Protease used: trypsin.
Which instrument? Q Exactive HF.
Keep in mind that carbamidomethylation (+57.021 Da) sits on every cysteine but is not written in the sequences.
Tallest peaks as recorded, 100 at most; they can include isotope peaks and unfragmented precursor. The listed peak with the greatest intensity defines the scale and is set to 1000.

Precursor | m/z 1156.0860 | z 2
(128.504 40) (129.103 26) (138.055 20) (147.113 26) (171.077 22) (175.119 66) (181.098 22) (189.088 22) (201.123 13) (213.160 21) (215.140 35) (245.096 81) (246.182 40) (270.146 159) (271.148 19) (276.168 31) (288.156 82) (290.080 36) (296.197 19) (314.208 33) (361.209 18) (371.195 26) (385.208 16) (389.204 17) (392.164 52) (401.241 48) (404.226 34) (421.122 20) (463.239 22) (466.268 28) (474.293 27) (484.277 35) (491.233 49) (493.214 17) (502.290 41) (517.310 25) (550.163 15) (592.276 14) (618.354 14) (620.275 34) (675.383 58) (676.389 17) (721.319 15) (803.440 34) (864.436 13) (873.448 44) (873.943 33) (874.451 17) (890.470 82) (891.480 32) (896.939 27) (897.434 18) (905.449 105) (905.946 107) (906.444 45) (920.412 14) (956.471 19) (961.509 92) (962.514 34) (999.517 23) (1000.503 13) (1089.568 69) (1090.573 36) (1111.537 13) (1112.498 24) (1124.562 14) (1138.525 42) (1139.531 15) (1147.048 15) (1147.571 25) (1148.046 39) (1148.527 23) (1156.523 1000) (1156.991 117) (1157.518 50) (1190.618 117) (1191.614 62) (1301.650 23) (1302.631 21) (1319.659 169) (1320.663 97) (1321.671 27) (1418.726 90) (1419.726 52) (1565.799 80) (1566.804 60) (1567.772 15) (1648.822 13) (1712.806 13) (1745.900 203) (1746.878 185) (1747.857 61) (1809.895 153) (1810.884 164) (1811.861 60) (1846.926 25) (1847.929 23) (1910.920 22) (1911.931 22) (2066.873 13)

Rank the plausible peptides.
STVLTPM[+15.9949]FVETQASQGTLQTR
Est. probability: 0.99

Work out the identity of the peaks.
175.12 = y1; 276.17 = y2; 404.23 = y3; 517.31 = y4; 618.35 = y5; 675.38 = y6; 803.44 = y7; 890.47 = y8; 961.51 = y9; 1089.57 = y10; 1190.62 = y11; 1319.66 = y12; 1418.73 = y13; 1565.80 = y14; 1809.90 = y16; 905.45 = y16++; 1910.92 = y17; 189.09 = b2; 288.16 = b3; 401.24 = b4; 502.29 = b5; 873.45 = y8-NH3; 1301.65 = y12-H2O; 1302.63 = y12-NH3; 896.94 = y16-NH3++; 1846.93 = y17-CH4SO; 171.08 = b2-H2O; 270.15 = b3-H2O; 484.28 = b5-H2O; 474.29 = a5; 1147.57 = precursor-NH3++; 201.12 = int. TV; 213.16 = int. VL; 215.14 = int. LT; 245.10 = int. PM[+15.9949]; 296.20 = int. TVL-H2O; 314.21 = int. TVL; 392.16 = int. PM[+15.9949]F; 491.23 = int. PM[+15.9949]FV; 493.21 = int. TPM[+15.9949]F; 620.28 = int. PM[+15.9949]FVE; 271.15 = b3-H2O M+1; 676.39 = y6 M+1; 874.45 = y8-NH3 M+1; 891.48 = y8 M+1; 897.43 = y16-NH3++ M+1; 905.95 = y16++ M+1; 906.44 = y16++ M+2; 962.51 = y9 M+1; 1090.57 = y10 M+1; 1191.61 = y11 M+1; 1320.66 = y12 M+1; 1321.67 = y12 M+2; 1419.73 = y13 M+1; 1566.80 = y14 M+1; 1810.88 = y16 M+1; 1847.93 = y17-CH4SO M+1; 1911.93 = y17 M+1